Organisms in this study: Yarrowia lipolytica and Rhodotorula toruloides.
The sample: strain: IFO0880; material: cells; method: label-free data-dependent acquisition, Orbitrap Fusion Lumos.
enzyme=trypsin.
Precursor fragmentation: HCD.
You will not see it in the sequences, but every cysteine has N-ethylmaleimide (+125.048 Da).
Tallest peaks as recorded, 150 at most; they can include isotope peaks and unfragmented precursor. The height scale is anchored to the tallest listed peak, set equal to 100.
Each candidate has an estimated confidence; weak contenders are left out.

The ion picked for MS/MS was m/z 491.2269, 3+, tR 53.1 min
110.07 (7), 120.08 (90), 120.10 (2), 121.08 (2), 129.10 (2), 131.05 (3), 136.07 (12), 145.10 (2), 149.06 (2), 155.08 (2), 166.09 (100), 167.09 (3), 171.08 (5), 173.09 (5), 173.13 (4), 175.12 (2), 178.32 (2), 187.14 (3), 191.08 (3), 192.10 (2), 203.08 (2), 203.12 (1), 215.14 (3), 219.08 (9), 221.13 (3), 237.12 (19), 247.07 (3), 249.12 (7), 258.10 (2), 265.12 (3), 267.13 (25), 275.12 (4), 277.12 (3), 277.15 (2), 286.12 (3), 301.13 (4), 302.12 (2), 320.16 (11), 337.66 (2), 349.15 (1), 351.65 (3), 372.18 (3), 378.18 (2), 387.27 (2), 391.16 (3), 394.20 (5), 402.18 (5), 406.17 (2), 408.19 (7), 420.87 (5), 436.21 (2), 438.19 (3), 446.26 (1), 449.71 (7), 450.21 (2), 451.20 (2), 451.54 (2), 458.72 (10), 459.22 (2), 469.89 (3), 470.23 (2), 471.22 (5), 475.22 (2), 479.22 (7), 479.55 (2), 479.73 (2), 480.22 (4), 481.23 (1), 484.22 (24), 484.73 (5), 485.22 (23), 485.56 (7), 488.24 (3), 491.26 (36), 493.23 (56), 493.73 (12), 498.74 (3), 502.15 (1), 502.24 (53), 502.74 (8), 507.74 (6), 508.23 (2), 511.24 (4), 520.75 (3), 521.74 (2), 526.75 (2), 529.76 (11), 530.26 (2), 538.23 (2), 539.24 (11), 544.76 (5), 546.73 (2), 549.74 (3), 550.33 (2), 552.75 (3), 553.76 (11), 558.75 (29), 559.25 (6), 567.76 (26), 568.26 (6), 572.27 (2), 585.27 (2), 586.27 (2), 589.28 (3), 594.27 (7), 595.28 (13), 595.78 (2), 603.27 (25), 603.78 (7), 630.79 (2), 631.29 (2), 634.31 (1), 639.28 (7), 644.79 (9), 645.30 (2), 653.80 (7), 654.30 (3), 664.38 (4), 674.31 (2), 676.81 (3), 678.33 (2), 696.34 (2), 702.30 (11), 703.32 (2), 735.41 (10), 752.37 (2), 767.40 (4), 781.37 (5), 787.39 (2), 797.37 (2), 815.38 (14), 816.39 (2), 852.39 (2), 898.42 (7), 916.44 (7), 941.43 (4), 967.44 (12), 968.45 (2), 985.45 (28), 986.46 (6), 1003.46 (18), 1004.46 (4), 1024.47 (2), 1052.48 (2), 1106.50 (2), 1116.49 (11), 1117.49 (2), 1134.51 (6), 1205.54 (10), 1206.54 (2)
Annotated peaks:
  166.09 y1
  267.13 y2
  265.12 b2
  402.18 b3
  539.24 b4
  702.30 b5
  351.65 b5++
  815.38 b6
  408.19 b6++
  916.44 b7
  458.72 b7++
  1003.46 b8
  502.24 b8++
  1134.51 b9
  567.76 b9++
  1205.54 b10
  603.27 b10++
  653.80 b11++
  249.12 y2-H2O
  320.16 y3-H2O
  451.20 y4-H2O
  538.23 y5-H2O
  639.28 y6-H2O
  752.37 y7-H2O
  1052.48 y9-H2O
  526.75 y9-H2O++
  595.28 y10-H2O++
  676.81 y11-H2O++
  797.37 b6-H2O
  898.42 b7-H2O
  449.71 b7-H2O++
  985.45 b8-H2O
  493.23 b8-H2O++
  1116.49 b9-H2O
  558.75 b9-H2O++
  594.27 b10-H2O++
  644.79 b11-H2O++
  237.12 a2
  511.24 a4
  674.31 a5
  787.39 a6
  145.10 int(AT-CO)
  155.08 int(AT-H2O)
  173.09 int(AT)
  187.14 int(LT-CO)
  191.08 int(SM-CO)
  203.08 int(MA)
  215.14 int(LT)
  219.08 int(SM)
  275.12 int(HH)
  277.15 int(YL)
  301.13 int(YH)
  391.16 int(TSMA)
  438.19 int(YHH)
  110.07 immonium H
  120.08 immonium F
  136.07 immonium Y
  121.08 immonium F 13C
  167.09 y1 13C
  450.21 b7-H2O++ 13C
  459.22 b7++ 13C
  493.73 b8-H2O++ 13C
  502.74 b8++ 13C
  559.25 b9-H2O++ 13C
  568.26 b9++ 13C
  595.78 y10-H2O++ 13C
  603.78 b10++ 13C
  645.30 b11-H2O++ 13C
  654.30 b11++ 13C
  816.39 b6 13C
  986.46 b8-H2O 13C
  1004.46 b8 13C
  1117.49 b9-H2O 13C
  1206.54 b10 13C
Putative peptide: TYHHYLTSMATF
Probability: 0.99
Share of listed intensity explained: 71% | Backbone bonds with an ion: 10 of 11 | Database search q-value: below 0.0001 | Peptide ends: one end was not made by the enzyme